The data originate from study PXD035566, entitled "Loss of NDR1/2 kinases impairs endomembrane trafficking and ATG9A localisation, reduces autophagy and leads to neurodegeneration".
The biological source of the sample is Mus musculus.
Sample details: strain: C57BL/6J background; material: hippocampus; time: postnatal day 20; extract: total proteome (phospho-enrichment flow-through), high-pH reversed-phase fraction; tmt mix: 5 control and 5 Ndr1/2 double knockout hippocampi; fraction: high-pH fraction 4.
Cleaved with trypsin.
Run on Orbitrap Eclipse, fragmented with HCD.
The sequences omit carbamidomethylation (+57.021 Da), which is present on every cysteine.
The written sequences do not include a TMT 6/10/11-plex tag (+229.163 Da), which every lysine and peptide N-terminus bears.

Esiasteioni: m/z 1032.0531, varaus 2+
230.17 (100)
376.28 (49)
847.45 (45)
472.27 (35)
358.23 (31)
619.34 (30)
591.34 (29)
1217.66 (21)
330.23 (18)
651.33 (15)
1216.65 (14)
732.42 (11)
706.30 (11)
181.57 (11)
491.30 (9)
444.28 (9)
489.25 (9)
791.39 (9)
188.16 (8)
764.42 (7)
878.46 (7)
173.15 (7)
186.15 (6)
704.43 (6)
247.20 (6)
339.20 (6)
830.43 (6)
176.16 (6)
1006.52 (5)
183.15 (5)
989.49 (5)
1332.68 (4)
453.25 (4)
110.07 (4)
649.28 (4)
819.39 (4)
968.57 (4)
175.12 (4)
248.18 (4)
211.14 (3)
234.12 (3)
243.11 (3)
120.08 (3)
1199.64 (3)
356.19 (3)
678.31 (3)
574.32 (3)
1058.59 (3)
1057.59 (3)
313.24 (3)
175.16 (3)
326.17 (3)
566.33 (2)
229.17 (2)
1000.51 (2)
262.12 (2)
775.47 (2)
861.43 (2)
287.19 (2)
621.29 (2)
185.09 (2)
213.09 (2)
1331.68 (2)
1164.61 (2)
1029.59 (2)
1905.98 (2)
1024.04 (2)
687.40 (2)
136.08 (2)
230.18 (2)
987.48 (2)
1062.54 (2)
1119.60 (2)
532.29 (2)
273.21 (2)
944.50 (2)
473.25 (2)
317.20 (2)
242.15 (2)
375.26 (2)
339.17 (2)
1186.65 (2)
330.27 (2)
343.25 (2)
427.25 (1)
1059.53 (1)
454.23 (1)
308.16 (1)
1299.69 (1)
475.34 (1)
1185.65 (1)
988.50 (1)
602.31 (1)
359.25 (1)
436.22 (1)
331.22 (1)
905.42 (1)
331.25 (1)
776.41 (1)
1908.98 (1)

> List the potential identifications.
QNFIDPLQNLCDK
Confidence: 0.99

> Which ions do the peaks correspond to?
120.08 [imm(F)], 183.15 [int PL-CO], 185.09 [int DP-CO], 211.14 [int PL], 213.09 [int DP], 230.17 [cleaved tag], 234.12 [int NF-CO], 242.15 [int LQ], 243.11 [int QN], 262.12 [int NF], 326.17 [int IDP], 330.23 [a1+], 339.20 [int PLQ], 356.19 [int LQN], 358.23 [b1+], 359.25 [y1-NH3+], 376.28 [y1+], 444.28 [a2+], 453.25 [int PLQN], 454.23 [int DPLQ], 472.27 [b2+], 491.30 [y2+], 566.33 [int PLQNL], 591.34 [a3+], 602.31 [b3-NH3+], 619.34 [b3+], 651.33 [y3+], 704.43 [a4+], 732.42 [b4+], 764.42 [y4+], 830.43 [b5-NH3+], 847.45 [b5+], 861.43 [y5-NH3+], 878.46 [y5+], 944.50 [b6+], 988.50 [y6-H2O+], 989.49 [y6-NH3+], 1006.52 [y6+], 1029.59 [a7+], 1057.59 [b7+], 1058.59 [b7+ isotope], 1119.60 [y7+], 1185.65 [b8+], 1186.65 [b8+ isotope], 1199.64 [y8-NH3+], 1216.65 [y8+], 1299.69 [b9+], 1331.68 [y9+]

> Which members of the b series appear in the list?
b1, b2, b3, b4, b5, b6, b7, b8 and b9.

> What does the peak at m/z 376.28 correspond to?
The peak at m/z 376.28 is assigned to y1+, which represents the last residue (K), charge 1+.